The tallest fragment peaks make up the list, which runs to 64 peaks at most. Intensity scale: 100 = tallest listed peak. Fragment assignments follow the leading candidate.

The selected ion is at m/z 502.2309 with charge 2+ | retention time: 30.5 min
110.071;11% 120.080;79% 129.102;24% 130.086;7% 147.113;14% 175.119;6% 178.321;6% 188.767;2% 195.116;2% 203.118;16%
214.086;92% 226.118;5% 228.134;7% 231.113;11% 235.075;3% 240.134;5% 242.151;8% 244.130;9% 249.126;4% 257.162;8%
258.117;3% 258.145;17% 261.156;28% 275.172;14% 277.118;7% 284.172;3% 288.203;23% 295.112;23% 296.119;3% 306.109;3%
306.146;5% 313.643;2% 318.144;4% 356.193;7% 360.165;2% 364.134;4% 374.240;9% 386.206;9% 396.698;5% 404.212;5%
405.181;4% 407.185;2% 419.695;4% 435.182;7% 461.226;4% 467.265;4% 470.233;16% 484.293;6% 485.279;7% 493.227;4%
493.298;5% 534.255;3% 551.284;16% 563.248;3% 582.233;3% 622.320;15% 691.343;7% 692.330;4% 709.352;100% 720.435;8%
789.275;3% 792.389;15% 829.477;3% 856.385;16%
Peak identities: 709.352 y6; 120.080 imm(F); 129.102 y1-H2O; 295.112 b2; 258.145 y2-NH3; 470.233 precursor-CH4SO++; 856.385 y7; 551.284 y4; 622.320 y5; 792.389 y7-CH4SO; 275.172 y2; 147.113 y1; 231.113 b2-CH4SO; 386.206 y3-H2O; 257.162 y2-H2O; 691.343 y6-H2O; 277.118 internal FE; 130.086 y1-NH3; 404.212 y3; 306.146 internal SAF; 692.330 y6-NH3; 419.695 y7-H2O++; 493.227 precursor-H2O++; 318.144 b3-CH4SO; 364.134 b3-H2O; 249.126 internal FE-CO; 235.075 internal M(+15.99)S; 582.233 b5-H2O; 306.109 internal M(+15.99)SA; 534.255 y4-NH3
Putative peptide: FM(+15.99)SAFEQK - almost certain, 99%
Error: -0.8 ppm | Cleavages seen: 7 of 7 | Order taken from the database: none

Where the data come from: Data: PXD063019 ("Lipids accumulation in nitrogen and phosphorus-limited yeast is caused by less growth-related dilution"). Species in the dataset: Yarrowia lipolytica and Rhodotorula toruloides. Sample conditions: strain: IFO0880; material: cells; method: label-free data-dependent acquisition, Orbitrap Fusion Lumos. Digestion enzyme: trypsin. Fragmentation mode: HCD.